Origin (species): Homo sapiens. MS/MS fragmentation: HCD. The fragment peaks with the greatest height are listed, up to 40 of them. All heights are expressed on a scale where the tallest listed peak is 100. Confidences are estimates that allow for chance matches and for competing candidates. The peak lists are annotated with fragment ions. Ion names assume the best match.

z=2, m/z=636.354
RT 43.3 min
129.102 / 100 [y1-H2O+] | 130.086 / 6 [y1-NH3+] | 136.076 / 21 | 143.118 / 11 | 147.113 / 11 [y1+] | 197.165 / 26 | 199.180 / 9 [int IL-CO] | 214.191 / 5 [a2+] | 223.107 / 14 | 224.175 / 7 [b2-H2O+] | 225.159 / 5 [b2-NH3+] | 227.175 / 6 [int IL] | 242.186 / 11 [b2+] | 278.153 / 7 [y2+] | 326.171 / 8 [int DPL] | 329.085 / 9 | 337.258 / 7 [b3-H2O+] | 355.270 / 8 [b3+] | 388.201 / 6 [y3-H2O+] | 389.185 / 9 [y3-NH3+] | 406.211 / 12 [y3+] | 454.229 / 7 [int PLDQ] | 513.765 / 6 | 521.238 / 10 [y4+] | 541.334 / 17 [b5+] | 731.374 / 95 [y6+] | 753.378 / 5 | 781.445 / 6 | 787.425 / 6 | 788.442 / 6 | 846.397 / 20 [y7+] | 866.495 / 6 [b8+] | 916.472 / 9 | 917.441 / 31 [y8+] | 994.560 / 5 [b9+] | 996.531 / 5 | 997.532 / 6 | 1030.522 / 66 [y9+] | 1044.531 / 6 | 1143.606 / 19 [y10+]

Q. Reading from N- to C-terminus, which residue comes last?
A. Lysine (K)

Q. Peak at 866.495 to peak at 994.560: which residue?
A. The residue mass of glutamine (Q) is 128.059, which matches the gap of 128.065.

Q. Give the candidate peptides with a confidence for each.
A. KILADPLDQMK (99%)